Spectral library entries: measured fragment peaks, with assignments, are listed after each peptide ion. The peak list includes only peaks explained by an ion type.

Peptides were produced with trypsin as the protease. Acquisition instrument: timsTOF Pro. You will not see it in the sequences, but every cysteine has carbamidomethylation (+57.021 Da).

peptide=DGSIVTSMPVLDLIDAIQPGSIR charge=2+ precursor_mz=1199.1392
<pre>
355.1585,2 = b4-18
373.1678,2 = b4
444.2408,2 = a5
472.2404,10 = b5
529.3068,51 = y5
573.2842,4 = b6
642.3074,9 = b7-18
651.4008,2 = PVLDLI internal
657.3664,31 = y6
660.3149,8 = b7
763.3641,5 = a8
770.4492,5 = y7
773.3480,21 = b8-18
791.3603,20 = b8
841.4816,9 = y8
913.0000,1 = y17^2
956.5103,14 = y9
1069.6083,2 = y10
1100.5537,2 = b11
1190.1282,3 = precursor-18^2
1297.7209,3 = y12
1441.7494,2 = b14
1606.9185,12 = y15
2397.2634,100 = precursor
</pre>
Match confidence: very strong